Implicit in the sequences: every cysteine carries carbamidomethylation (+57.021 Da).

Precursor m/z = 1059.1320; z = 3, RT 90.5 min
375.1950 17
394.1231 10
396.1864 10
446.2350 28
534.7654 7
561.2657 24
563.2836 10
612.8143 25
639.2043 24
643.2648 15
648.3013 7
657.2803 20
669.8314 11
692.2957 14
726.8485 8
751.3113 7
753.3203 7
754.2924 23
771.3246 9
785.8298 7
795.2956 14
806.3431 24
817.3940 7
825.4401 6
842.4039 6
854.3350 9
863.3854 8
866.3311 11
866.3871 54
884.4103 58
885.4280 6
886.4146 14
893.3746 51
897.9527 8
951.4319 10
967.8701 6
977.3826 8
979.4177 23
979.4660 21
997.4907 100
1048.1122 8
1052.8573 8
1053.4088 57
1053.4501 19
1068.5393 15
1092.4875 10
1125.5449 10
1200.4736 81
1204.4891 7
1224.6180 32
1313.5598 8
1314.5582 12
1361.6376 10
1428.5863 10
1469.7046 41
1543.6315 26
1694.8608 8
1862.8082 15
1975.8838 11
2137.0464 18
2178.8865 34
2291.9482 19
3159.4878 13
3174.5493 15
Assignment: QVDAGGDQIIAGVNMYDDIFCSNMDANNK - 99%
Chemical formula: C131H203N37O49S3; Share of listed intensity explained: 73%; Precursor neutral mass: 3174.374 Da; Order taken from the database: Q1-D7, N14-M15, N27-K29
Explained peaks: y3 = 375.1950, y4 = 446.2350, y5 = 561.2657, y6 = 692.2957, y7 = 806.3431, y8 = 893.3746, y9 = 1053.4088, y10 = 1200.4736, y11 = 1313.5598, y11(2+) = 657.2803, y12 = 1428.5863, y13 = 1543.6315, y19 = 2178.8865, y20 = 2291.9482, b7 = 643.2648, b8 = 771.3246, b9 = 884.4103, b10 = 997.4907, b11 = 1068.5393, b12 = 1125.5449, b13 = 1224.6180, b15 = 1469.7046, b18 = 1862.8082, b19 = 1975.8838, y16-NH3(2+) = 967.8701, b4-H2O = 396.1864, b8-H2O = 753.3203, b8-NH3 = 754.2924, b9-H2O = 866.3871, b10-H2O = 979.4660, p-NH3(3+) = 1053.4501, int(YDD) = 394.1231, y11 iso1 = 1314.5582

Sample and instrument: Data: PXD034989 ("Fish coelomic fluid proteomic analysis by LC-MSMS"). The enzyme used for digestion was trypsin. Instrument = timsTOF Pro.